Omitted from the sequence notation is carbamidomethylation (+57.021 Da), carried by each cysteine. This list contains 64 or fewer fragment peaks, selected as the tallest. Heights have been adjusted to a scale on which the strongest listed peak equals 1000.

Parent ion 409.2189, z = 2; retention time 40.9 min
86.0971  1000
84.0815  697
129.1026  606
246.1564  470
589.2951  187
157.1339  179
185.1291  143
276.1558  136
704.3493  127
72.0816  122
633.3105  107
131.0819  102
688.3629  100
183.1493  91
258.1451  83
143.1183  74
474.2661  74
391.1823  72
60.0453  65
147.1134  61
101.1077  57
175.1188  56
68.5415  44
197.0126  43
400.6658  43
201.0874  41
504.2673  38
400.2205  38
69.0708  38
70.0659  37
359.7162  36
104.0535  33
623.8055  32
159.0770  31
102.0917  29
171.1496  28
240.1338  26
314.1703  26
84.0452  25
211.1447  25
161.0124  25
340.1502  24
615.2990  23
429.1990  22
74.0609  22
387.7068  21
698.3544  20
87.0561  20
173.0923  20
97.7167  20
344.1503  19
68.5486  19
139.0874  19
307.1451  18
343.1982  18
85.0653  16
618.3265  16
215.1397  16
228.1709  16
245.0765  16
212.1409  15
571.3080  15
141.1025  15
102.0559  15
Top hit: IAELDEK (confidence 99%)
Formula: C35H60N8O14; Monoisotopic mass: 816.4229 Da; Precursor error: +0.4 ppm; Share of listed intensity explained: 60%; Bonds covered: 6 of 6; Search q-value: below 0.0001; Precursor neutral mass: 816.423 Da; Order taken from the database: none
Annotation:
m/z 84.0452: imm E-H2O
m/z 84.0815: imm K-NH3
m/z 86.0971: imm L/I
m/z 101.1077: imm K
m/z 102.0559: imm E
m/z 129.1026: y1-H2O
m/z 147.1134: y1
m/z 157.1339: a2
m/z 185.1291: b2
m/z 258.1451: y2-H2O
m/z 276.1558: y2
m/z 314.1703: b3
m/z 391.1823: y3
m/z 429.1990: internal AELD
m/z 504.2673: y4
m/z 615.2990: y5-H2O
m/z 633.3105: y5
m/z 704.3493: y6
Probable second peptide in the scan: KVDLDAR (2+, m/z 408.73): y1 175.1188, b2 228.1709, y2 246.1564, b3 343.1982, y4 474.2661, b5 571.3080, y5 589.2951, y6 688.3629

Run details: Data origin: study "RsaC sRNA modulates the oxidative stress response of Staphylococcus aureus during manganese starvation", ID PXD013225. The sample was obtained from Staphylococcus aureus. Sample conditions: material: cytoplasmic proteins; method: label-free nanoLC-MS/MS. Cleavage enzyme: trypsin.